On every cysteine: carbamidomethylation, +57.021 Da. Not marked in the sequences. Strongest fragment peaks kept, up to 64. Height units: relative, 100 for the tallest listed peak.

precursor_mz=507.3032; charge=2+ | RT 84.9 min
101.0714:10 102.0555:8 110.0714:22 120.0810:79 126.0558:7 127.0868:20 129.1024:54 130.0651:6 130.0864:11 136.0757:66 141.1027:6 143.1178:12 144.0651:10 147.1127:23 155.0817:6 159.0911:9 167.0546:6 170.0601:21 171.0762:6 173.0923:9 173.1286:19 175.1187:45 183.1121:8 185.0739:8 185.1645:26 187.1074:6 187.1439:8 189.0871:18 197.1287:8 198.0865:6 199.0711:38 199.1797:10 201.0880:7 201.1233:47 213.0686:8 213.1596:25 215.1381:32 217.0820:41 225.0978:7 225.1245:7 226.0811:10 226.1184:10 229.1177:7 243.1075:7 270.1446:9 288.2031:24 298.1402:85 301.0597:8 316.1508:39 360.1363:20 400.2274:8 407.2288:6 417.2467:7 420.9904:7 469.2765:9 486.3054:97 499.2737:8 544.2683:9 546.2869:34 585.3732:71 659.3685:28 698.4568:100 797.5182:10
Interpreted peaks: 175.1187 is y1 +R | 288.2031 is y2 +L | 486.3054 is y4 +PT | 585.3732 is y5 +V | 698.4568 is y6 +I | 797.5182 is y7 +V | 217.0820 is b2 +DT | 316.1508 is b3 +V | 469.2765 is y4-NH3 | 199.0711 is b2-H2O | 298.1402 is b3-H2O | 189.0871 is a2 | 173.1286 is TV-CO internal | 183.1121 is TV-H2O internal | 185.1645 is VI-CO internal | 187.1439 is TL-CO internal | 197.1287 is VP internal | 201.1233 is TV internal | 213.1596 is VI internal | 215.1381 is TL internal
Proposed peptides:
1) DTVIVPTLR, 99%
Modifications: none
Precursor error: +0.1 ppm
Matched intensity: 54%
Cleavages seen: 6 of 8
Observed mass: 1012.592 Da
Order not shown by the fragments: D1-T2, P6-T7

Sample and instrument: Digestion protease: trypsin. Mass spectrometer: Q Exactive HF. Fragmentation method: HCD.